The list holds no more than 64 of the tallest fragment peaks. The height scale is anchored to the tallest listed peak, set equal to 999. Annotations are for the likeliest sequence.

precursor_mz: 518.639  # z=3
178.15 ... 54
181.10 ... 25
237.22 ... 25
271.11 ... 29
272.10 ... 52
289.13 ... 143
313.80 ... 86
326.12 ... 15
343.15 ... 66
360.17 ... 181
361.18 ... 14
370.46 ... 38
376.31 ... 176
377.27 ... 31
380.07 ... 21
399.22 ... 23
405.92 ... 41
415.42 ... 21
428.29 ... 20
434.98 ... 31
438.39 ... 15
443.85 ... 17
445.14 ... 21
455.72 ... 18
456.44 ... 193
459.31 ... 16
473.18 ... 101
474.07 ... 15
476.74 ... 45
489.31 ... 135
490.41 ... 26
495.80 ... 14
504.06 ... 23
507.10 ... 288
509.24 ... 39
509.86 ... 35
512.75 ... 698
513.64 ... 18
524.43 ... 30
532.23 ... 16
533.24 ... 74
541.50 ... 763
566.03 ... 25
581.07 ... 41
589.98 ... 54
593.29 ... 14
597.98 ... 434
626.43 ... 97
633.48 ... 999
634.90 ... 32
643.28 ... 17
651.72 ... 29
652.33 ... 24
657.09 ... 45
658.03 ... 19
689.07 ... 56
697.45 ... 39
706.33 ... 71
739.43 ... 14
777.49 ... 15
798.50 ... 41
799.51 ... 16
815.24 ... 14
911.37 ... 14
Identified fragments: 376.31 (y1 +K[TMT6plex]), 489.31 (y2 +I), 626.43 (y3 +H), 405.92 (y5^2 +AL), 456.44 (y6^2 +T), 541.50 (y8^2 +GI), 597.98 (y9^2 +L), 633.48 (y10^2 +A), 697.45 (y11^2 +Q), 289.13 (b2 +C[Carbamidomethyl]Q), 360.17 (b3 +A), 473.18 (b4 +L), 589.98 (b11^2), 271.11 (b2-H2O), 272.10 (b2-NH3), 343.15 (b3-NH3), 361.18 (b3 isotope), 377.27 (y1 isotope), 474.07 (b4 isotope), 490.41 (y2 isotope)
Peptide candidates: {"C[Carbamidomethyl]QALGITALHIK[TMT6plex]": "99%"}
PTMs: carbamidomethylation on C1 and a TMT 6/10/11-plex tag on K12
Theoretical neutral mass: 1552.8962 Da
Explained intensity: 62%
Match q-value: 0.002
Protein match: Small subunit ribosomal protein S14e (PAPYR_1246, A0ABQ9YMN4)
Residues: 94-105
Organism: Paratrimastix pyriformis
Neutral mass: 1552.895 Da

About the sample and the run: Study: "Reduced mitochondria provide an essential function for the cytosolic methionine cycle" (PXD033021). The specimen is from Paratrimastix pyriformis. Experimental condition: material: cells; tmt channels: differential centrifugation subcellular fractions (LOPIT). Enzymatic digestion was performed using trypsin. Instrument used: Orbitrap Fusion. Fragmentation used: CID. The fragment scans are low resolution (about ±0.5 m/z).